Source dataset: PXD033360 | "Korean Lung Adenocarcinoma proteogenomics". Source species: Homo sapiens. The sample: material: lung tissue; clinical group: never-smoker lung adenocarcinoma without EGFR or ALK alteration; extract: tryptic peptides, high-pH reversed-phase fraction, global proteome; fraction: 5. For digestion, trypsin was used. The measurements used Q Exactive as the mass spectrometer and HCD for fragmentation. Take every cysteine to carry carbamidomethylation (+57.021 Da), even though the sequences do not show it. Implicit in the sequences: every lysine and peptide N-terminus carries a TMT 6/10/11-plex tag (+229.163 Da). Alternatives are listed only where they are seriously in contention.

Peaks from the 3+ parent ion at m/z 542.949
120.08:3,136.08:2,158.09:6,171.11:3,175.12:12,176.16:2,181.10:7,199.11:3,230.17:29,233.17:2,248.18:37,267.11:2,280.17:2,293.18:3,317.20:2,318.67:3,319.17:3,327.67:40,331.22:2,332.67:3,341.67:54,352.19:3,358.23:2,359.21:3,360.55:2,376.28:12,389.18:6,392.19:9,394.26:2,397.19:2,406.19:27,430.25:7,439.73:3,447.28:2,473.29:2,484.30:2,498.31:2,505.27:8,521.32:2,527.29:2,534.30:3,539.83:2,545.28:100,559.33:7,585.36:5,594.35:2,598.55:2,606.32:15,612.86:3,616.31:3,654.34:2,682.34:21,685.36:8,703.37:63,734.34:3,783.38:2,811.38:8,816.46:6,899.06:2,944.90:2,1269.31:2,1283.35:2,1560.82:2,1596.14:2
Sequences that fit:
  EADHEIPTVSGSR	0.99
Modified residues: only the fixed ones | Molecular formula: C65[13C]4H112N19[15N]O25 | Intensity explained: 69% | Cleavages seen: 10 of 12 | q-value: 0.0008 | Protein match: Sodium- and chloride-dependent neutral and basic amino acid transporter B(0+) (SLC6A14, Q9UN76) | Protein positions: 627-639 | Protein's organism: Homo sapiens | Observed mass: 1625.825 Da
Marked peaks: 158.09 y1-NH3+, 171.11 int PT-CO, 175.12 y1+, 181.10 int PT-H2O, 199.11 int PT, 230.17 intact tag, 267.11 int HE, 319.17 y3+, 331.22 a1+, 332.67 b4-H2O++, 341.67 b4++, 352.19 y7++, 359.21 b1+, 389.18 y4-NH3+, 397.19 b5-H2O++, 406.19 b5++, 430.25 b2+, 505.27 y5+, 545.28 b3+, 606.32 y6+, 654.34 a4+, 682.34 b4+, 685.36 y7-H2O+, 703.37 y7+, 783.38 a5+, 811.38 b5+, 816.46 y8+